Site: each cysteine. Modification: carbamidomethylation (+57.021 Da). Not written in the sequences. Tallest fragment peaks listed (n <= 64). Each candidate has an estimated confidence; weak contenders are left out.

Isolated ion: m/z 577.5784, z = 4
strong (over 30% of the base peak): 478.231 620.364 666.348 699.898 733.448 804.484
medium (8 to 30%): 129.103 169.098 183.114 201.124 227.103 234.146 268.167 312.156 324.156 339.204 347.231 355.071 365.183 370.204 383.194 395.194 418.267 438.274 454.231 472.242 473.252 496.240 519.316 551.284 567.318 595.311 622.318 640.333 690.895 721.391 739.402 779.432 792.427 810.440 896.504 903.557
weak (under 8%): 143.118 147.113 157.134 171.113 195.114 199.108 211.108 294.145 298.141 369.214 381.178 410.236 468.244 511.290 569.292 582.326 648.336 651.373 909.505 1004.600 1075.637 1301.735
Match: EVTAAPAVAVPPEATVAITTALSK
Confidence: confident
Modifications: none
Formula: C103H175N25O34
Error: +4.8 ppm
Share of listed intensity explained: 79%
Bond coverage: 18 of 23
From protein: Serine/threonine-protein phosphatase 6 regulatory subunit 2 (PPP6R2, O75170)
Neutral mass: 2306.284 Da
Order not fixed by the main ion series: E1-A5, P12-E13
Fragment annotation:
699.898	y(14) 2+
620.364	y(6)
804.484	y(8)
733.448	y(7)
339.204	int APAV
454.231	b(5)-H2O
383.194	b(4)-H2O
640.333	b(7)
201.124	a(2)
234.146	y(2)
472.242	b(5)
810.440	b(9)
395.194	int PPEA
519.316	y(5)
324.156	int PPE
496.240	int PPEAT
268.167	int PAV
739.402	b(8)
595.311	int PPEATV
312.156	b(3)-H2O
721.391	b(8)-H2O
438.274	int PAVAV
347.231	y(3)
690.895	y(14)-H2O 2+
622.318	b(7)-H2O
418.267	y(4)
792.427	b(9)-H2O
169.098	int AP
551.284	b(6)-H2O
903.557	y(9)
227.103	int PE
129.103	y(1)-H2O
651.373	y(13) 2+
298.141	int PEA
1301.735	y(13)
147.113	y(1)
199.108	int PE-CO
1075.637	y(11)
909.505	b(10)
211.108	b(2)-H2O
171.113	int AV
195.114	int PP
1004.600	y(10)
143.118	int AV-CO
569.292	b(6)

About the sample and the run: Biological source: Homo sapiens. Proteins were digested with trypsin. Fragmentation type: HCD.